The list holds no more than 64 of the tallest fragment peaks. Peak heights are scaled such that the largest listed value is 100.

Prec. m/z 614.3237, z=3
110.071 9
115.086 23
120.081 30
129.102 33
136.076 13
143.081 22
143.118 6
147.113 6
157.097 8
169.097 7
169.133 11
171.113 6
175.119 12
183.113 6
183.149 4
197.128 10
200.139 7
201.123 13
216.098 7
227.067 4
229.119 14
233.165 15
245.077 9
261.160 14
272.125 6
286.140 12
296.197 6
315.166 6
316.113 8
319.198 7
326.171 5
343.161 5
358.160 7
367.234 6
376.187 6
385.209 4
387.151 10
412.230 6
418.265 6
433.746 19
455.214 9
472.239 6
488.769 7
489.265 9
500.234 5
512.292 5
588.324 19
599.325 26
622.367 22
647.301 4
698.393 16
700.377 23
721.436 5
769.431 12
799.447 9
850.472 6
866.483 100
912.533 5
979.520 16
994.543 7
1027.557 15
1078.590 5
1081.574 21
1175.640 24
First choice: AAEDLFLSQPAVSSHIR
Confidence: confident, 99%
Alternative assignments: none in contention
Molecular formula: C81H129N23O26; Precursor error: +0.7 ppm; Backbone bonds with an ion: 13 of 16; Residues whose order the peaks leave open: S14-I16
Ions assigned: Imm-H 110.071, a2 115.086, Imm-F 120.081, b2 143.081, internal AV-CO 143.118, internal PA 169.097, internal AV 171.113, y1 175.119, internal LS-H2O 183.113, internal LS 201.123, internal SQ 216.098, internal ED-H2O 227.067, internal DL 229.119, internal LF-CO 233.165, internal ED 245.077, internal LF 261.160, b3 272.125, internal AED 316.113, internal EDL 358.160, internal DLF 376.187, b4 387.151, y8^2 433.746, a5 472.239, y9-H2O^2 488.769, y9-NH3^2 489.265, b5 500.234, y4 512.292, y5 599.325, b6 647.301, y6 698.393, y7 769.431, y8 866.483, y9 994.543, y10 1081.574

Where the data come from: The digest was prepared with trypsin. MS instrument: Orbitrap Exploris 480 | fragmentation: HCD.